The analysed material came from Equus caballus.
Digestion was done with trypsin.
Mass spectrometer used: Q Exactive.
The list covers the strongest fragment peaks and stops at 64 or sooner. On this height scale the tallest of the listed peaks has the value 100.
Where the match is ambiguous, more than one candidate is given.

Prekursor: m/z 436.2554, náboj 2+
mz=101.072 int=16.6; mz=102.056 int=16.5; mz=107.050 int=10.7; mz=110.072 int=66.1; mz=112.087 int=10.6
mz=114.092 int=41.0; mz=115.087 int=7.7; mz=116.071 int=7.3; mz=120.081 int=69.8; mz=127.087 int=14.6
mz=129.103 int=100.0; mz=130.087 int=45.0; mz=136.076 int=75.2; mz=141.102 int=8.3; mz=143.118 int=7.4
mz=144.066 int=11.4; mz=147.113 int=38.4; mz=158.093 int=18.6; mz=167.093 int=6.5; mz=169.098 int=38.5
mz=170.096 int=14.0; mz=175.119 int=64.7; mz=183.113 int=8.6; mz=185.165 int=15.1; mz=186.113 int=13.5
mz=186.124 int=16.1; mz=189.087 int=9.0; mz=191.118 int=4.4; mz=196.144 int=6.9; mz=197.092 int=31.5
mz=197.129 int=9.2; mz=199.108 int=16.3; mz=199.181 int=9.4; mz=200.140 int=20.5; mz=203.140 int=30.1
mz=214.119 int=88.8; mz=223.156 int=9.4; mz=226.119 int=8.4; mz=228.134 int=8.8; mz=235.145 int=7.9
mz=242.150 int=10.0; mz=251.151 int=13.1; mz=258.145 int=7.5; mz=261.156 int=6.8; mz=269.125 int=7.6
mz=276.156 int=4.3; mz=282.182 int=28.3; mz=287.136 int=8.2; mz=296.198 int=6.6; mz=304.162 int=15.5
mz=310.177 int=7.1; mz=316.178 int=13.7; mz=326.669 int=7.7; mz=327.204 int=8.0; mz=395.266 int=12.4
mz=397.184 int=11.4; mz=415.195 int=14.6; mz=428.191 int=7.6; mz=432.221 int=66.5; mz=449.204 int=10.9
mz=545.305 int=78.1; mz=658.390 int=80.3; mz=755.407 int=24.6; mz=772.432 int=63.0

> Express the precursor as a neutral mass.
Subtract 1.00728 from the m/z and multiply the result by 2: 870.496 Da.

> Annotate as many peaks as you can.
175.119 [y1]; 304.162 [y2]; 432.221 [y3]; 545.305 [y4]; 658.390 [y5]; 772.432 [y6]; 214.119 [b2]; 327.204 [b3]; 158.093 [y1-NH3]; 287.136 [y2-NH3]; 415.195 [y3-NH3]; 755.407 [y6-NH3]; 197.092 [b2-NH3]; 310.177 [b3-NH3]; 186.124 [a2]; 101.072 [imm. Q]; 102.056 [imm. E]; 112.087 [imm. R-NH3]

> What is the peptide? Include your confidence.
VNLLQER, probability 98%